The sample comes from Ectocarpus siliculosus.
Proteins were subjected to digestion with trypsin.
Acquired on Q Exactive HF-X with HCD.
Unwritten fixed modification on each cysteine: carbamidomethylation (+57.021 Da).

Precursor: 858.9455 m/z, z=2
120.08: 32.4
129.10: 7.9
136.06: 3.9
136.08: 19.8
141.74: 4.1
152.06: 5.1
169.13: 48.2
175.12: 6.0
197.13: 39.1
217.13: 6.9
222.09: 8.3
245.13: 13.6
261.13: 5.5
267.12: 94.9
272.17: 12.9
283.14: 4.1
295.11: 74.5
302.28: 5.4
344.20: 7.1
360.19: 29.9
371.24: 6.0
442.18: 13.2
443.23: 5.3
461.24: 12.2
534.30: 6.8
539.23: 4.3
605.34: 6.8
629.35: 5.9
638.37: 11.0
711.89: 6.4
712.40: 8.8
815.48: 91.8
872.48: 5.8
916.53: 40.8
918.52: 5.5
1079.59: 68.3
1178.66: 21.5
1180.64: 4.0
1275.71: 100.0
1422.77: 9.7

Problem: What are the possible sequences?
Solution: MYFPVYTPLAYVPR
Posterior probability: 0.99

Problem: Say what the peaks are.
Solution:
F immonium 120.08
Y immonium 136.08
int. PV-CO 169.13
y1 175.12
int. PV 197.13
int. FP-CO 217.13
int. FP 245.13
a2 267.12
y2 272.17
b2 295.11
int. FPV 344.20
int. PVY 360.19
y3 371.24
b3 442.18
int. PVYT 461.24
y4 534.30
b4 539.23
y5 605.34
y11-H2O 2+ 629.35
y11 2+ 638.37
y12 2+ 711.89
y12 2+ isotope 712.40
y7 815.48
y8 916.53
y9 1079.59
y10 1178.66
y11 1275.71
y12 1422.77

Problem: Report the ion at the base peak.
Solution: m/z 1275.71 is identified as y11, representing the last 11 residues (PVYTPLAYVPR), charge 1+.

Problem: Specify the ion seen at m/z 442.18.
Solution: m/z 442.18: b3, the first 3 residues (MYF), charge 1+.